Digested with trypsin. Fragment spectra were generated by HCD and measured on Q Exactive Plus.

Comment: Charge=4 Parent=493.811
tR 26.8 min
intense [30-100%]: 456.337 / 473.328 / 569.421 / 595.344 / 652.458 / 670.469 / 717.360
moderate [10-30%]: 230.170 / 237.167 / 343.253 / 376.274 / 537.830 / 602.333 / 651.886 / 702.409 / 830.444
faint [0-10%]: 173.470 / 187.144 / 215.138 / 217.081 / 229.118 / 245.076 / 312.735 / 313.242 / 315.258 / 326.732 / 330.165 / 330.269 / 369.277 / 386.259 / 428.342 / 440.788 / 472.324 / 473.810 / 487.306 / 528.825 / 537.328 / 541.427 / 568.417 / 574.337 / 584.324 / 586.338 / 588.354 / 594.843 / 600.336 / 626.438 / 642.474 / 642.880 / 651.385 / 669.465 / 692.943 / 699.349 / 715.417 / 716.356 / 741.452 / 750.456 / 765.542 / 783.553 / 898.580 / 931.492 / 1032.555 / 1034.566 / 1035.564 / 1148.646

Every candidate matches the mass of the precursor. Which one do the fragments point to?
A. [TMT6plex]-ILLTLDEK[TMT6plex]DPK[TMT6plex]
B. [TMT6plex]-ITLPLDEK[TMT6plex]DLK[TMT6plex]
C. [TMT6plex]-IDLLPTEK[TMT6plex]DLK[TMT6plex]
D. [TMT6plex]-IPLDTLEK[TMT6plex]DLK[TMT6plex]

Choice A, [TMT6plex]-ILLTLDEK[TMT6plex]DPK[TMT6plex]. Matched b and y ions stand at 16 for A, 2 for B, 2 for C and 2 for D.

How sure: 99%
Peaks accounted for: 187.144 (LT-CO internal) | 215.138 (LT internal) | 217.081 (DE-CO internal) | 229.118 (LD internal) | 230.170 (intact tag) | 237.167 (y2++) | 245.076 (DE internal) | 315.258 (a1) | 330.165 (TLD internal) | 343.253 (b1) | 376.274 (y1) | 428.342 (a2) | 456.337 (b2) | 473.328 (y2) | 487.306 (EK[TMT6plex] internal) | 528.825 (y5-H2O++) | 537.830 (y5++) | 541.427 (a3) | 569.421 (b3) | 584.324 (DEK[TMT6plex]-H2O internal) | 586.338 (y6-H2O++) | 588.354 (y3) | 595.344 (y6++) | 602.333 (DEK[TMT6plex] internal) | 642.474 (a4) | 642.880 (y7-H2O++) | 651.886 (y7++) | 652.458 (b4-H2O) | 670.469 (b4) | 692.943 (b8++) | 702.409 (y8++) | 715.417 (LDEK[TMT6plex] internal) | 717.360 (DEK[TMT6plex]D internal) | 741.452 (b9-H2O++) | 750.456 (b9++) | 765.542 (b5-H2O) | 783.553 (b5) | 898.580 (b6)